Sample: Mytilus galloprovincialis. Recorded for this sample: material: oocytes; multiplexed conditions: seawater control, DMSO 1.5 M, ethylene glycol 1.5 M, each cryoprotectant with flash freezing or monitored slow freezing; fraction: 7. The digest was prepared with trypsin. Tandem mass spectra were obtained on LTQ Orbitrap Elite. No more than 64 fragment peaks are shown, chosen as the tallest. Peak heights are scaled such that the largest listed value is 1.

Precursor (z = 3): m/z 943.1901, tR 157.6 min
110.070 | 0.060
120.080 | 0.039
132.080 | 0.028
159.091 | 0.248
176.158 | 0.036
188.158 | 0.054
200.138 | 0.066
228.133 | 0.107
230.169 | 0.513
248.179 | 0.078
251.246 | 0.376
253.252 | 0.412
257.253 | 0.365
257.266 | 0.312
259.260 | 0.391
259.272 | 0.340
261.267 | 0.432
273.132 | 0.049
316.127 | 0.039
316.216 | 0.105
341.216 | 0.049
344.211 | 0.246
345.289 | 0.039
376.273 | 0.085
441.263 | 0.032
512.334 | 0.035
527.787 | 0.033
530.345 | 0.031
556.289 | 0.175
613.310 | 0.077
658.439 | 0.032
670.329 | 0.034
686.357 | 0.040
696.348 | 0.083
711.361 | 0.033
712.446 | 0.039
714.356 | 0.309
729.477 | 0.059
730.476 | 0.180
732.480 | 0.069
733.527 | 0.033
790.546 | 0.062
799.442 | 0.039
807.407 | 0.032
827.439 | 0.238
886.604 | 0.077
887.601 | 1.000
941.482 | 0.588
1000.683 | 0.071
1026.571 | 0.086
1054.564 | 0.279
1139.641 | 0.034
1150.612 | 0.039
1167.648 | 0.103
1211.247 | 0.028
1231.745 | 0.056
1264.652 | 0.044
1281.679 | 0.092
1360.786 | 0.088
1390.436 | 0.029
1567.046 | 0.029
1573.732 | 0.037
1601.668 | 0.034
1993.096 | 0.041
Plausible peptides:
* [+229.1629]-NPDGTLNLLNWEC[+57.0215]AIPGK[+229.1629]K[+229.1629]	very high, 99%
PTMs: a TMT 6/10/11-plex tag on the N-terminus, carbamidomethylation on C13, a TMT 6/10/11-plex tag on K18 and a TMT 6/10/11-plex tag on K19
Elemental formula: C118[13C]12H210N29[15N]3O35S
Theoretical neutral mass: 2826.5671 Da
Error: -6.6 ppm
Matched intensity: 57%
Backbone bonds with an ion: 17 of 18
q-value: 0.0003
Protein's organism: Mytilus galloprovincialis
Residues whose order the peaks leave open: C13-A14
Fragment annotation: 376.27 y1 +K[+229.1629] | 733.53 y2 +K[+229.1629] | 790.55 y3 +G | 887.60 y4 +P | 1000.68 y5 +I | 1231.75 y7 +C[+57.0215]A | 1360.79 y8 +E | 344.21 b1 +[+229.1629]-N | 441.26 b2 +P | 556.29 b3 +D | 613.31 b4 +G | 714.36 b5 +T | 827.44 b6 +L | 941.48 b7 +N | 1054.56 b8 +L | 1167.65 b9 +L | 1281.68 b10 +N | 696.35 b5-H2O | 1150.61 b9-NH3 | 1264.65 b10-NH3 | 316.22 a1 | 686.36 a5 | 799.44 a6 | 1026.57 a8 | 200.14 internal LN-CO | 228.13 internal LN | 316.13 internal WE | 341.22 internal LNL | 512.33 internal PGK[+229.1629] | 159.09 immonium W | 230.17 tag ion